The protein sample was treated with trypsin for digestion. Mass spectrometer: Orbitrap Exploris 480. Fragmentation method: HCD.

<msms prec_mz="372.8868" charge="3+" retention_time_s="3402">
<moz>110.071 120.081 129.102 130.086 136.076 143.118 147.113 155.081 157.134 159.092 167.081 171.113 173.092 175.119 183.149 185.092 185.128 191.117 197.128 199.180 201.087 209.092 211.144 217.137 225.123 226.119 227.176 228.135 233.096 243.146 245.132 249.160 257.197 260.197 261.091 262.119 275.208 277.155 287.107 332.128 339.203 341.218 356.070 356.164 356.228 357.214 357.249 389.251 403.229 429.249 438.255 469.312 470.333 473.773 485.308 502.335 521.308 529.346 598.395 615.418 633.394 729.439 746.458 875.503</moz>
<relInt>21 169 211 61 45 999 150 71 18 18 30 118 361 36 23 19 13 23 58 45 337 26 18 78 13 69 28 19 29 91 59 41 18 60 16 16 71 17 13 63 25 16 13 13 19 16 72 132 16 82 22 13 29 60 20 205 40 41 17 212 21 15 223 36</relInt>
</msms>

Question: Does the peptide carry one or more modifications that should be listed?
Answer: None.

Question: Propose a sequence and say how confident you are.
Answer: GIAEMLLNKK
Posterior probability: 0.99

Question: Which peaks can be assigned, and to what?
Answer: a2 143.12, AE-CO internal 173.09, AE internal 201.09, y6 746.46, y5 615.42, y1-H2O 129.10, y4 502.34, y1 147.11, y3 389.25, b2 171.11, NK internal 243.15, y7-H2O^2 429.25, ML-CO internal 217.14, y2 275.21, AEM internal 332.13, y1-NH3 130.09, y8^2 473.77, ML internal 245.13, LL-CO internal 199.18, y9-H2O^2 521.31, y7 875.50, EM-CO internal 233.10, LL internal 227.18, y7^2 438.26, y4-NH3 485.31, LN internal 228.14, LNK internal 356.23, IA-CO internal 157.13, y2-H2O 257.20, y5-NH3 598.40, LLN internal 341.22, EM internal 261.09, y6-NH3 729.44, LLNK internal 469.31, IA internal 185.13

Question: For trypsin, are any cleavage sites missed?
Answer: The enzyme failed to cut after K9, giving a count of 1.